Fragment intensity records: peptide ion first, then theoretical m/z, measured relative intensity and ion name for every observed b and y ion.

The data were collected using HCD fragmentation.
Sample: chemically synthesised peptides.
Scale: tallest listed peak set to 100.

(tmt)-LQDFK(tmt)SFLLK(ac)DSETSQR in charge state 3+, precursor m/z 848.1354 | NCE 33
```text
- [175.119,30.0] = y1
- [303.178,4.0] = y2
- [343.254,27.0] = b1
- [390.210,9.0] = y3
- [471.313,9.0] = b2
- [491.257,33.0] = y4
- [545.837,24.0] = b5(2+)
- [586.340,85.0] = b3
- [589.353,20.0] = b6(2+)
- [620.300,4.0] = y5
- [662.887,48.0] = b7(2+)
- [707.332,89.0] = y6
- [719.429,69.0] = b8(2+)
- [733.408,6.0] = b4
- [775.971,56.0] = b9(2+)
- [822.359,30.0] = y7
- [861.024,38.0] = b10(2+)
- [905.499,7.0] = y13(2+)
- [918.537,100.0] = b11(2+)
- [962.053,9.0] = b12(2+)
- [979.033,96.0] = y14(2+)
- [992.464,22.0] = y8
- [1026.574,29.0] = b13(2+)
- [1036.547,6.0] = y15(2+)
- [1077.098,8.0] = b14(2+)
- [1100.576,19.0] = y16(2+)
- [1105.548,22.0] = y9
- [1120.614,5.0] = b15(2+)
- [1184.644,16.0] = b16(2+)
- [1218.632,11.0] = y10
- [1365.701,3.0] = y11
- [1452.733,5.0] = y12
```

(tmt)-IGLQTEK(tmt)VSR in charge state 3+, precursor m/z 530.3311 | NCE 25
```text
- [175.119,77.0] = y1
- [262.151,7.0] = y2
- [343.254,28.0] = b1
- [359.742,100.0] = y4(2+)
- [361.219,6.0] = y3
- [400.276,7.0] = b2
- [474.787,10.0] = y6(2+)
- [614.887,40.0] = b7(2+)
- [623.869,54.0] = y9(2+)
- [641.418,10.0] = b4
- [664.421,35.0] = b8(2+)
- [707.937,89.0] = b9(2+)
- [871.509,20.0] = b6
```

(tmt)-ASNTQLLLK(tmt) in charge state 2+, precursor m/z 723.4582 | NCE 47
```text
- [301.207,74.0] = b1
- [376.276,78.0] = y1
- [388.239,40.0] = b2
- [489.360,43.0] = y2
- [502.282,54.0] = b3
- [602.444,23.0] = y3
- [603.330,51.0] = b4
- [715.528,13.0] = y4
- [731.389,100.0] = b5
- [844.473,38.0] = b6
- [957.557,13.0] = b7
- [1070.641,3.0] = b8
```